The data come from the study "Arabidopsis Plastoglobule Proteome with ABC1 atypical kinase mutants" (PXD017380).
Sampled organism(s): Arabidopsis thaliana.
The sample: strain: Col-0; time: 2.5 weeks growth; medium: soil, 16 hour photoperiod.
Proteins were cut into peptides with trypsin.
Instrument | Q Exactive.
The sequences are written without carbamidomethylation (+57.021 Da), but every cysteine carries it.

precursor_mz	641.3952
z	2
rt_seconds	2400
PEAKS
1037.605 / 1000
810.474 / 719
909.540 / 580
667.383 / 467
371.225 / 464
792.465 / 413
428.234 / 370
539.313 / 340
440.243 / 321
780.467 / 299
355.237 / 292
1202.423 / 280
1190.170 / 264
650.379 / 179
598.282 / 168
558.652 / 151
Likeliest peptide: EKIPSIAAVQLI
How sure: good
Modifications: none
Chemical formula: C59H104N14O17
Precursor mass error: +4.3 ppm
Precursor neutral mass: 1280.776 Da
Order not fixed by the main ion series: E1-I3, P4-A8
Peak annotations:
b10	1037.605
b8	810.474
b9	909.540
b3	371.225
b8-H2O	792.465
y3-H2O	355.237
b6-H2O	650.379